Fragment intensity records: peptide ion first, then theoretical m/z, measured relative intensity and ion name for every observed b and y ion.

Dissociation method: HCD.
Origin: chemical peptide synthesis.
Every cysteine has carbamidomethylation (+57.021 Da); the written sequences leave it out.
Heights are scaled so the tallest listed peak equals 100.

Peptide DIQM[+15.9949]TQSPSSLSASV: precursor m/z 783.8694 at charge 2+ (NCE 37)
pic 205.1183 / 100 (y(2))
pic 357.1768 / 59 (b(3))
pic 504.2122 / 38 (b(4))
pic 229.1183 / 36 (b(2))
pic 820.3505 / 31 (b(7))
pic 118.0863 / 23 (y(1))
pic 605.2599 / 17 (b(5))
pic 733.3185 / 10 (b(6))
pic 276.1554 / 8 (y(3))
pic 747.3883 / 8 (y(8))
pic 363.1874 / 5 (y(4))
pic 1004.4354 / 3 (b(9))

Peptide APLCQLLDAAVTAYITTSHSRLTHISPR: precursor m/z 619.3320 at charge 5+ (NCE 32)
pic 746.9026 / 100 (y(13)(2+))
pic 647.6815 / 59 (y(17)(3+))
pic 683.3545 / 58 (b(6))
pic 590.3199 / 58 (y(15)(3+))
pic 803.4446 / 54 (y(14)(2+))
pic 884.9763 / 52 (y(15)(2+))
pic 613.9990 / 37 (y(16)(3+))
pic 696.3787 / 37 (y(12)(2+))
pic 911.4655 / 36 (b(8))
pic 971.0187 / 31 (y(17)(2+))
pic 920.4948 / 30 (y(16)(2+))
pic 570.2704 / 28 (b(5))
pic 535.9655 / 20 (y(14)(3+))
pic 680.7043 / 19 (y(18)(3+))
pic 498.2708 / 18 (y(13)(3+))
pic 1053.5398 / 18 (b(10))
pic 982.5026 / 17 (b(9))
pic 645.8549 / 16 (y(11)(2+))
pic 602.3389 / 14 (y(10)(2+))
pic 175.1190 / 11 (y(1))
pic 796.4386 / 11 (b(7))
pic 704.3834 / 11 (y(19)(3+))
pic 169.0972 / 9 (b(2))
pic 533.8094 / 7 (y(9)(2+))
pic 272.1717 / 7 (y(2))
pic 1020.5529 / 7 (y(18)(2+))
pic 282.1812 / 6 (b(3))
pic 609.3467 / 6 (y(5))
pic 728.0624 / 5 (y(20)(3+))
pic 442.2119 / 5 (b(4))
pic 464.5883 / 3 (y(12)(3+))
pic 359.2037 / 3 (y(3))
pic 472.2878 / 3 (y(4))

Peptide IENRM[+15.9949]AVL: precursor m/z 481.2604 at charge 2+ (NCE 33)
pic 731.3505 / 100 (b(6))
pic 132.1019 / 78 (y(1))
pic 830.4189 / 46 (b(7))
pic 719.3868 / 40 (y(6))
pic 848.4294 / 38 (y(7))
pic 243.1339 / 34 (b(2))
pic 330.6603 / 26 (b(5)(2+))
pic 366.1789 / 19 (b(6)(2+))
pic 660.3134 / 14 (b(5))
pic 231.1703 / 12 (y(2))
pic 513.2780 / 12 (b(4))

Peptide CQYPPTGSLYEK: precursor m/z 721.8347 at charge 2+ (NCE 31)
pic 991.5095 / 100 (y(9))
pic 289.0965 / 73 (b(2))
pic 894.4567 / 26 (y(8))
pic 1154.5729 / 26 (y(10))
pic 452.1598 / 25 (b(3))
pic 496.2584 / 19 (y(9)(2+))
pic 147.1128 / 13 (y(1))
pic 797.4039 / 3 (y(7))
pic 439.2187 / 2 (y(3))

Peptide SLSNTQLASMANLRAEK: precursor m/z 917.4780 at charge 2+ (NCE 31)
pic 1090.5674 / 100 (y(10))
pic 1019.5302 / 69 (y(9))
pic 1203.6514 / 65 (y(11))
pic 817.4200 / 31 (y(15)(2+))
pic 801.4577 / 29 (y(7))
pic 932.4982 / 27 (y(8))
pic 201.1234 / 18 (b(2))
pic 1331.7100 / 12 (y(12))
pic 631.3046 / 10 (b(6))
pic 730.4206 / 9 (y(6))
pic 773.9039 / 9 (y(14)(2+))
pic 616.3777 / 8 (y(5))
pic 147.1128 / 8 (y(1))

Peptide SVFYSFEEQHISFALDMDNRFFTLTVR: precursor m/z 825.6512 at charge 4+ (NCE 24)
pic 1038.4990 / 100 (y(25)(3+))
pic 935.1218 / 85 (y(23)(3+))
pic 187.1077 / 63 (b(2))
pic 989.4763 / 62 (y(24)(3+))
pic 334.1761 / 43 (b(3))
pic 906.1111 / 32 (y(22)(3+))
pic 814.4167 / 24 (y(13)(2+))
pic 700.3612 / 13 (y(11)(2+))
pic 923.4694 / 12 (y(15)(2+))
pic 966.9855 / 11 (y(16)(2+))
pic 814.0741 / 10 (y(20)(3+))
pic 857.0883 / 10 (y(21)(3+))
pic 175.1190 / 8 (y(1))
pic 849.9352 / 8 (y(14)(2+))
pic 757.8746 / 7 (y(12)(2+))
pic 1023.5275 / 7 (y(17)(2+))
pic 497.2395 / 6 (b(4))
pic 577.3275 / 6 (y(9)(2+))
pic 728.3737 / 6 (y(18)(3+))
pic 584.2715 / 4 (b(5))